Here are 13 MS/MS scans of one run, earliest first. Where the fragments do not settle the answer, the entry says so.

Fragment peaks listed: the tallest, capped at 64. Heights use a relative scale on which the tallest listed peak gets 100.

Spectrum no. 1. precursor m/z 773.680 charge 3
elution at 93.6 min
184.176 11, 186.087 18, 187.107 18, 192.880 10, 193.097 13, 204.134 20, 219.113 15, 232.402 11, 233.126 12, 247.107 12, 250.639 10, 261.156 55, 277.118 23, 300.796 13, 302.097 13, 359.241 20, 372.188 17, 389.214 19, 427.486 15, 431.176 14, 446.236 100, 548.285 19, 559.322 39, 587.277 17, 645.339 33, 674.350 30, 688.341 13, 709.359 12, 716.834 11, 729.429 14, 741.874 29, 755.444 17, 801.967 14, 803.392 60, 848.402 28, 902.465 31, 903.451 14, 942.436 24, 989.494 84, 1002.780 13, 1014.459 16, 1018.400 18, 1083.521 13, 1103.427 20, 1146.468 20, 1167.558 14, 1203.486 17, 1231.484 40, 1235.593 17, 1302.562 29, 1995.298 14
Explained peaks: -
Leading candidate: no confident match

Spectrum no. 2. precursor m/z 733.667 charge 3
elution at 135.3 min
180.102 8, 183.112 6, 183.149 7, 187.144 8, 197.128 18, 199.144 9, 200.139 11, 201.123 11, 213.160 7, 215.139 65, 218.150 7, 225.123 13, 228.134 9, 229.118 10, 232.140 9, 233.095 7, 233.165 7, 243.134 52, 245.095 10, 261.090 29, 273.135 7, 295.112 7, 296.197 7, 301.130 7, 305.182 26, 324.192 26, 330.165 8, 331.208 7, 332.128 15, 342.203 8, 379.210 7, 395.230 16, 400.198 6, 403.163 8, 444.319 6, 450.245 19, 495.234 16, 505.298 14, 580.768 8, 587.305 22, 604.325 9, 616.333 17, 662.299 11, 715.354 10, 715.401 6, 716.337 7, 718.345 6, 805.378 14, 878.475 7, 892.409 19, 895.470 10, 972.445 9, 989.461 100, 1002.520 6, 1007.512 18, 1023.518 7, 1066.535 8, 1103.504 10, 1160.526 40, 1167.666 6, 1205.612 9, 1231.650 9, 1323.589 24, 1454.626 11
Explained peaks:
232.140 → y2+ +GR
379.210 → y3+ +F
450.245 → y4+ +A
587.305 → y5+ +H
718.345 → y6+ +M
805.378 → y7+ +S
892.409 → y8+ +S
989.461 → y9+ +P
495.234 → y9++
1103.504 → y10+ +N
1160.526 → y11+ +G
580.768 → y11++
1323.589 → y12+ +Y
662.299 → y12++
1454.626 → y13+ +M
243.134 → b2+ +EL
342.203 → b3+ +V
225.123 → b2-H2O+
324.192 → b3-H2O+
395.230 → b4-H2O+
215.139 → a2+
213.160 → internal-LV
233.095 → internal-ME-CO
261.090 → internal-ME
295.112 → internal-MY
332.128 → internal-AME
403.163 → internal-AAME
Leading candidate: ELVAAMEMYGNPSSMHAFGR with an M+1 precursor
Est. probability: 0.99
Modified residues: none; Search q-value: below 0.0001

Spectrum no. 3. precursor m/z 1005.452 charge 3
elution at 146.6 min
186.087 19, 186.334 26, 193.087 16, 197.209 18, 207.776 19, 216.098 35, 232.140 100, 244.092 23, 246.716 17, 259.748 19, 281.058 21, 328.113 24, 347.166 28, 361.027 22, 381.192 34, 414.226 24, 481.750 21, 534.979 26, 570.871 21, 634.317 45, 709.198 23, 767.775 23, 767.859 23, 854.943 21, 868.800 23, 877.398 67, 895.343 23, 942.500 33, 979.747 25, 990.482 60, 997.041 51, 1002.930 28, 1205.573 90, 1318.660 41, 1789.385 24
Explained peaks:
232.140 → y2+ +GR
347.166 → y3+ +N(deam)
634.317 → y6+ +SSL
877.398 → y8+ +NE
990.482 → y9+ +L
1205.573 → y11+ +SQ
1318.660 → y12+ +I
328.113 → internal-PDD
Leading candidate: GFGFVEM(ox)PDDAEANEAISQLNESSLN(deam)GR
Est. probability: 0.90
Modified residues: oxidation on M7 and deamidation on N26; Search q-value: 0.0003

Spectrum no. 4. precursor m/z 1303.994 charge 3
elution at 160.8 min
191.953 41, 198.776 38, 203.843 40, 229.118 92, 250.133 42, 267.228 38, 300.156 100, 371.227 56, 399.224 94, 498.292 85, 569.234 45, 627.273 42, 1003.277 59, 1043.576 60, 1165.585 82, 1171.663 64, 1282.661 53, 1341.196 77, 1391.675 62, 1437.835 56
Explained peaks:
1043.576 → y9+
1171.663 → y10+ +K
229.118 → b2+ +VE
300.156 → b3+ +A
399.224 → b4+ +V
498.292 → b5+ +V
1165.585 → b11+
1391.675 → b13+ +PE
1437.835 → y13-NH3+
371.227 → a4+
Leading candidate: VEAVVVSTQHDPEPAGM(ox)SEAEFQAVIKNDVIENVIK with an M+1 precursor
Est. probability: 0.60
Other possibilities: another sequence or form [0.40]

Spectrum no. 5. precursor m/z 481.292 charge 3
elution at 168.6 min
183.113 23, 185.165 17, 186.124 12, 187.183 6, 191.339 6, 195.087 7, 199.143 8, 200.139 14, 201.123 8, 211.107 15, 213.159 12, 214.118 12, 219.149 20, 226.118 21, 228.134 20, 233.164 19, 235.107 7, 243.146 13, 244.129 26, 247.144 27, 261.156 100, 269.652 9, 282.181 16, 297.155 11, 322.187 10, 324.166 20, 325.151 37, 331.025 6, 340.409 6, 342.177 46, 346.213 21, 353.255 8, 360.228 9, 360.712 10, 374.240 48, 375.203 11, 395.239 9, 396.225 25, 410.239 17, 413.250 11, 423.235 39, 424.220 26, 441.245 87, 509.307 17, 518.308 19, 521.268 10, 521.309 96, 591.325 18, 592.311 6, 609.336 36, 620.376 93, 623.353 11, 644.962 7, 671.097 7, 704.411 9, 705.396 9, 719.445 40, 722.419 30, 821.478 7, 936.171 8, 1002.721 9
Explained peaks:
261.156 → y2+ +NK
374.240 → y3+ +L
521.309 → y4+ +F
620.376 → y5+ +V
719.445 → y6+ +V
360.228 → y6++
228.134 → b2+ +QV
342.177 → b3+ +N
441.245 → b4+ +V
609.336 → b6+ +PA
722.419 → b7+ +L
243.146 → y2-H2O+
244.129 → y2-NH3+
211.107 → b2-NH3+
324.166 → b3-H2O+
325.151 → b3-NH3+
423.235 → b4-H2O+
424.220 → b4-NH3+
521.268 → b5-NH3+
591.325 → b6-H2O+
592.311 → b6-NH3+
704.411 → b7-H2O+
705.396 → b7-NH3+
200.139 → a2+
413.250 → a4+
185.165 → internal-LV-CO
186.124 → internal-VN-CO
199.143 → internal-VV
213.159 → internal-LV
214.118 → internal-VN
219.149 → internal-VF-CO
247.144 → internal-VF
282.181 → internal-PAL
346.213 → internal-VVF
375.203 → internal-FLN
410.239 → internal-VNVP
Leading candidate: QVNVPALVVFLNK with an M+1 precursor
Est. probability: 0.99
Modified residues: none; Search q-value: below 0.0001

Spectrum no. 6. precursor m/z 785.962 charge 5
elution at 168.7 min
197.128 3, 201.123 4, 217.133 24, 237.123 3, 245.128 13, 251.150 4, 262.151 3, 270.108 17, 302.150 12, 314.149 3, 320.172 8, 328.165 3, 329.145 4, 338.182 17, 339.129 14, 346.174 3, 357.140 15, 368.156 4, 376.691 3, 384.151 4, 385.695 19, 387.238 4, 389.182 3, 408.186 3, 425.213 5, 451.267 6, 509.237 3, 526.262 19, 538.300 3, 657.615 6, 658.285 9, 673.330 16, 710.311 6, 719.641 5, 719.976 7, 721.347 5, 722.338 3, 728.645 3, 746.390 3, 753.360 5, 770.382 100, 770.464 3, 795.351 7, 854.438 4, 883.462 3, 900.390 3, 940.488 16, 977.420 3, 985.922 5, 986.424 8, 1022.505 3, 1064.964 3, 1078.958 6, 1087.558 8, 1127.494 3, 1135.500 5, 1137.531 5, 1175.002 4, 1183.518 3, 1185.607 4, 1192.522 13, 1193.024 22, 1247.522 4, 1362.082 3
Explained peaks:
262.151 → y2+ +SR
425.213 → y3+ +Y
526.262 → y4+ +T
673.330 → y5+ +F
770.382 → y6+ +P
385.695 → y6++
883.462 → y7+ +I
940.488 → y8+ +G
1087.558 → y9+ +F
201.123 → b2+ +LS
338.182 → b3+ +H
451.267 → b4+ +I
538.300 → b5+ +S
746.390 → b7+ +AH
1022.505 → b9+ +FE
1137.531 → b10+ +D
900.390 → b16++
985.922 → b18++ +GN
657.615 → b18+++
1078.958 → b19++ +W
719.641 → b19+++
1135.500 → b20++ +L
1192.522 → b21++ +N
795.351 → b21+++
245.128 → y2-NH3+
408.186 → y3-NH3+
509.237 → y4-NH3+
328.165 → y5-H2O++
753.360 → y6-NH3+
376.691 → y6-H2O++
320.172 → b3-H2O+
217.133 → b4-H2O++
1183.518 → b21-H2O++
1362.082 → b25-NH3++
251.150 → internal-HI
270.108 → internal-PGD
302.150 → internal-PFG
346.174 → internal-PFT
357.140 → internal-PGDS
384.151 → internal-NPGD
389.182 → internal-SPFG
719.976 → b19+++ M+1
986.424 → b18++ M+1
1193.024 → b21++ M+1
Leading candidate: LSHISAHFEDGHTDDHGNWLNPGDSPFGIPFTYSR with an M+2 precursor
Est. probability: 0.95
Modified residues: none; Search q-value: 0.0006

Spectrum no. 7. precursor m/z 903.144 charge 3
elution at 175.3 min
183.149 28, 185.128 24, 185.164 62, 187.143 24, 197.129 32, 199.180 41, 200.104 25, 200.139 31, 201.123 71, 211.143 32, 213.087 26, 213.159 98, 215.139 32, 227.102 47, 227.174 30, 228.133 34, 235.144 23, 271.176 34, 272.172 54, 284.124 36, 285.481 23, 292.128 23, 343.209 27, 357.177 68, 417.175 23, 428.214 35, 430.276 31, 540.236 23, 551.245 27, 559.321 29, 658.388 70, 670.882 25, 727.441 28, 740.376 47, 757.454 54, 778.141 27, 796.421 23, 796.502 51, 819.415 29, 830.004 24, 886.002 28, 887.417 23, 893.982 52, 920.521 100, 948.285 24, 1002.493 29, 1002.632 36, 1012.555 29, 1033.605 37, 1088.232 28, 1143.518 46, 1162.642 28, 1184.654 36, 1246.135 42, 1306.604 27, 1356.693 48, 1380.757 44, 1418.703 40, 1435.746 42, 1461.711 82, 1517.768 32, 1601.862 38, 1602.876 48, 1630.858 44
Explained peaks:
430.276 → y4+
559.321 → y5+ +E
658.388 → y6+ +V
757.454 → y7+ +V
920.521 → y8+ +Y
1033.605 → y9+ +I
1162.642 → y10+ +E
1435.746 → y13+ +SGE
200.139 → b2+ +KA
1012.555 → b10+
271.176 → y2-NH3+
1418.703 → y13-NH3+
Leading candidate: KAIGETIGELSATSGEEIYVVEAAIR with an M+1 precursor
Est. probability: 0.90
Modified residues: none; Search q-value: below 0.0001

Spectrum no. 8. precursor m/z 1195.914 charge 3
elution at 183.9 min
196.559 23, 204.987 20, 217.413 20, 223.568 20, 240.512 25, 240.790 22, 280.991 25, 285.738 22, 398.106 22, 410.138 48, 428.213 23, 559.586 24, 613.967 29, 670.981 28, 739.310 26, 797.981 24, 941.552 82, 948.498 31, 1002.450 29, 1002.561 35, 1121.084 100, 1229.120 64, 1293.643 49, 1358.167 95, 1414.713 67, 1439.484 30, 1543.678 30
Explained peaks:
941.552 → y8+
948.498 → y17++
1121.084 → y20++ +PFT
1229.120 → y22++ +SE
1293.643 → y23++ +E
1358.167 → y24++ +E
1414.713 → y25++ +I
739.310 → b6-H2O+
410.138 → internal-FDM(ox)
Leading candidate: TVFDM(ox)FIEESEPFTPEWAAAITDVPAETIRR with an M+1 precursor
Est. probability: 0.60
Other possibilities: another sequence or form [0.40]

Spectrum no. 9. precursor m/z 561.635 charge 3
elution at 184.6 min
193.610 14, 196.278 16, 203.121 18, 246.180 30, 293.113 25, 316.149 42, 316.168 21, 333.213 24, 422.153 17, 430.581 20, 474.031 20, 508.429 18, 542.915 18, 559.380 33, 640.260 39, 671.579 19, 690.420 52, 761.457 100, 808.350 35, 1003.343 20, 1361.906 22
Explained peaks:
246.180 → y2+ +VK
333.213 → y3+ +S
559.380 → y5+ +LL
690.420 → y6+ +M
761.457 → y7+ +A
293.113 → b2+ +YE
422.153 → b3+ +E
640.260 → b5+ +FA
808.350 → b7+ +PA
316.168 → internal-LAM
Leading candidate: YEEFAPALAMLLSVK with an M+1 precursor
Est. probability: 0.99
Modified residues: none; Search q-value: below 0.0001

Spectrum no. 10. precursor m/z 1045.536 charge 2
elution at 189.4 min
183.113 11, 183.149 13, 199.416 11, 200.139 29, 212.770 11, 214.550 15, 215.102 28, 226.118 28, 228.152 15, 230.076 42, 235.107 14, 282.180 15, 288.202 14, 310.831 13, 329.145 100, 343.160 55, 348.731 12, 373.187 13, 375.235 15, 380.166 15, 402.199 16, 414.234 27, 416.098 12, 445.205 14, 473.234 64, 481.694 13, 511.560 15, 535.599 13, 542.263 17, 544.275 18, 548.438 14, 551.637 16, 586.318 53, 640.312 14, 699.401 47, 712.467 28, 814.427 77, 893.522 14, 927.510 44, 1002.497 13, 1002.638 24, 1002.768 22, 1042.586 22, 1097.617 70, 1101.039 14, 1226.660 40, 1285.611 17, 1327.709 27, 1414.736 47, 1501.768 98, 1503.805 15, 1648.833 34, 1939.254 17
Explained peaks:
402.199 → y4+
473.234 → y5+ +A
586.318 → y6+ +L
699.401 → y7+ +L
814.427 → y8+ +D
927.510 → y9+ +I
1097.617 → y11+ +GI
1226.660 → y12+ +E
1327.709 → y13+ +T
1414.736 → y14+ +S
1501.768 → y15+ +S
1648.833 → y16+ +F
215.102 → b2+ +VD
329.145 → b3+ +N
230.076 → internal-DN
235.107 → internal-FS
343.160 → internal-DNL
Leading candidate: VDNLFSSTEGIIDLLAD(-h2o)GTK
Est. probability: 0.45
Other possibilities: VDNLFSSTEGIIDLLADGT(-h2o)K [0.45]

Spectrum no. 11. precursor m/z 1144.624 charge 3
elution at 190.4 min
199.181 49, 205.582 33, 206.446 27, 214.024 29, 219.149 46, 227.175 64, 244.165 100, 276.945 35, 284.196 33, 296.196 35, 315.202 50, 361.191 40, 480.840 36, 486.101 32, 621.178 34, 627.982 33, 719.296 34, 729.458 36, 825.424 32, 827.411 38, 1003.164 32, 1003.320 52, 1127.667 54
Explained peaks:
244.165 → y2+ +PK
315.202 → y3+ +A
1127.667 → y11+
227.175 → b2+ +IL
199.181 → a2+
Leading candidate: ILFVGNTAIDSLVTLM(ox)AQANQSGVLETLSLAPK with an M+1 precursor
Est. probability: 0.55
Other possibilities: another sequence or form [0.45]

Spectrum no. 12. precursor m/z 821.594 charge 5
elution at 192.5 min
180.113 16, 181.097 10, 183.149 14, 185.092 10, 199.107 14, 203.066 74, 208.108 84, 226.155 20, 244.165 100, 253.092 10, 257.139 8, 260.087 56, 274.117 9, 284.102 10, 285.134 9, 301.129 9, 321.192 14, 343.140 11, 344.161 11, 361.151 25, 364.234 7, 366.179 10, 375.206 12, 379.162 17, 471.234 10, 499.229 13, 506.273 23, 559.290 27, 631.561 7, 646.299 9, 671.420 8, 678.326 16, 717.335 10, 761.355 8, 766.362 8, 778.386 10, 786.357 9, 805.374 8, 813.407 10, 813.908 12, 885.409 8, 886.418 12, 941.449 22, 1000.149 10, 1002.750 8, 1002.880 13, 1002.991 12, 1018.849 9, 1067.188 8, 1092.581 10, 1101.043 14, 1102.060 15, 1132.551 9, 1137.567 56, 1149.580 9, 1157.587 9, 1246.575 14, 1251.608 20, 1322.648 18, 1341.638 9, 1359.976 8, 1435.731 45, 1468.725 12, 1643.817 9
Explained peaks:
244.165 → y2+ +PK
375.206 → y3+ +M
559.290 → y5+ +PS
1101.043 → y18++
1157.587 → y19++ +L
203.066 → b2+ +SD
260.087 → b3+ +G
226.155 → y2-H2O+
364.234 → internal-HII
366.179 → internal-DHL
499.229 → internal-PTYH
646.299 → internal-PTYHF
717.335 → internal-PTYHFA
Leading candidate: SDGFPTYHFASVIDDHLMEFTHIIRGEEWLPSMPK with an M+1 precursor
Est. probability: 0.60
Other possibilities: another sequence or form [0.40]

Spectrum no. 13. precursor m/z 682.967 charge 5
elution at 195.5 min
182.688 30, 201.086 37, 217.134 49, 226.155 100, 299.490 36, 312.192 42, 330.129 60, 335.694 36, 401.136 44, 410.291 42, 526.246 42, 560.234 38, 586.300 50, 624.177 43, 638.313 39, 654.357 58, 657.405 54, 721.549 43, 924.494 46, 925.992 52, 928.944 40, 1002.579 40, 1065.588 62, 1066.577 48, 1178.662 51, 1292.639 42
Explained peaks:
657.405 → y5+
1065.588 → y9+
1178.662 → y10+ +I
924.494 → y15++
654.357 → y16+++ +L
586.300 → internal-PFNNI
Leading candidate: GPIIFTYAPFNNILAFQHWIGGFFPKKER with an M+2 precursor
Est. probability: 0.55
Other possibilities: another sequence or form [0.45]

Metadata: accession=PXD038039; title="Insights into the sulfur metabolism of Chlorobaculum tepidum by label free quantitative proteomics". Sampled organism(s): Chlorobaculum tepidum TLS. Recorded for this sample: material: whole cell lysate; time: 20 hours post incubation. Peptides were generated by digestion with trypsin. MS2 fragmentation method: HCD.